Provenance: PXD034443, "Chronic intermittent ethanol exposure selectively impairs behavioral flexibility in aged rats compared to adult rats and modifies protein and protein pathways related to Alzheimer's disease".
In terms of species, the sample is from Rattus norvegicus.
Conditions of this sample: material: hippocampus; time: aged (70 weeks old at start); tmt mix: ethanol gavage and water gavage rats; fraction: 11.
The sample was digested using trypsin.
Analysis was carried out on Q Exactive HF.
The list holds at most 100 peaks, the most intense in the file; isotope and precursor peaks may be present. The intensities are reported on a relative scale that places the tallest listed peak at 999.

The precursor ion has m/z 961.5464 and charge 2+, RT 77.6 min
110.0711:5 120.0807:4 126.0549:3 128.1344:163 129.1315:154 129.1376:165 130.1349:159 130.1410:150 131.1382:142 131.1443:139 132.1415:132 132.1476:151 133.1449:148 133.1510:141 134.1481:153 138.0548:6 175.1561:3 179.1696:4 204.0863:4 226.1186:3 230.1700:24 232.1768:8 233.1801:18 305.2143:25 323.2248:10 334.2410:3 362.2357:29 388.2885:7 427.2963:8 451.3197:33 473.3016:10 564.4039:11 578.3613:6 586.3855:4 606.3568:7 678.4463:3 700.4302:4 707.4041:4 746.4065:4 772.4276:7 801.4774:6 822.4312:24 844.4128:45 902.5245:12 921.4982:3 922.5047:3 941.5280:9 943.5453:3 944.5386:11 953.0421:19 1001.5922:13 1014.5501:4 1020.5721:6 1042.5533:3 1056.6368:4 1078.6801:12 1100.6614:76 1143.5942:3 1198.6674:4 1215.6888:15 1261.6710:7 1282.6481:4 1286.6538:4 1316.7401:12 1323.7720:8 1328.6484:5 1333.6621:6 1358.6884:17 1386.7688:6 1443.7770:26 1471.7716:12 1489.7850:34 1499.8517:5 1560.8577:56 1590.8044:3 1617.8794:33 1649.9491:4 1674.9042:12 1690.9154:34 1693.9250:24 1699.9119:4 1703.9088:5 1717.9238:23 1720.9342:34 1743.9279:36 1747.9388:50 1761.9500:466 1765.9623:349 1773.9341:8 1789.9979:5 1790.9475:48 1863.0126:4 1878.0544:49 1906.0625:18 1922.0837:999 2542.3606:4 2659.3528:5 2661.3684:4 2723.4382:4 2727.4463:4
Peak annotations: nothing assigned
Likeliest peptide: no confident match
Neutral mass: 1921.078 Da